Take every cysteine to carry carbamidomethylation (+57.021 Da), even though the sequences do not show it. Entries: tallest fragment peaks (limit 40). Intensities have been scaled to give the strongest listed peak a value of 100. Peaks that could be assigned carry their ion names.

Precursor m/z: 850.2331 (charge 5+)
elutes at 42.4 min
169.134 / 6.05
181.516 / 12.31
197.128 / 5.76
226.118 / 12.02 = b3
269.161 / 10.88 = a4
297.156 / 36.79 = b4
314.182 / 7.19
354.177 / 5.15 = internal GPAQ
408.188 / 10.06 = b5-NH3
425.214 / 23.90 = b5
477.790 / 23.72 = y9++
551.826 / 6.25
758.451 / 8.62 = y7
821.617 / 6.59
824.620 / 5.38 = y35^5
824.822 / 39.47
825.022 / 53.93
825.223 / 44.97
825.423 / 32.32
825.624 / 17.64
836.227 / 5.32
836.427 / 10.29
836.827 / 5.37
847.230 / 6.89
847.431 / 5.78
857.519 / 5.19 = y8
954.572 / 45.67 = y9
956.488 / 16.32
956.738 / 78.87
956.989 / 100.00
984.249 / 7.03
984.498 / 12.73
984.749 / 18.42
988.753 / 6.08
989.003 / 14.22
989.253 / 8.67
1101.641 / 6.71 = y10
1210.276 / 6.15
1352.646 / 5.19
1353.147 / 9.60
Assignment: AGPAQPVIVYVRPEDEYLHQVCSWSYTFPVTSRPVAK, tentative, 60%

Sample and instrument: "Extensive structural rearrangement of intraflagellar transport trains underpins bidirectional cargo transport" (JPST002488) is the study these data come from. Species of origin: Chlamydomonas reinhardtii. The study determines the structure of retrograde intraflagellar transport trains in Chlamydomonas cilia using cryo-electron tomography and in situ cross-linking mass spectrometry. Cilia from a temperature-sensitive dynein-2 mutant, shifted to the restrictive temperature to enrich retrograde trains, were cross-linked with DSSO during deciliation. Size-exclusion fractions of the digest were analysed by LC-MS in two independent preparations. Digestion protease: trypsin. Recorded on Orbitrap Eclipse.